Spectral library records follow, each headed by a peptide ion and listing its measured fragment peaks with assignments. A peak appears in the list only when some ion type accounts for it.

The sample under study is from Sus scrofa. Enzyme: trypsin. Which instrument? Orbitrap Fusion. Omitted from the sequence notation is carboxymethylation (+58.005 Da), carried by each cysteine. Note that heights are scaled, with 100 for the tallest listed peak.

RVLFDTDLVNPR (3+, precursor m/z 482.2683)
175.12 18 <y1+>
255.15 10 <y2-NH3+>
272.17 23 <y2+>
369.19 9 <y3-NH3+>
369.26 28 <b3+>
386.21 56 <y3+>
485.28 100 <y4+>
488.33 5 <a4+>
516.33 20 <b4+>
595.32 5 <y10++>
598.37 41 <y5+>
631.36 57 <b5+>
713.39 26 <y6+>
732.41 11 <b6+>
829.42 10 <b7-H2O+>
847.43 98 <b7+>
960.51 19 <b8+>
Conf.: firm, 99%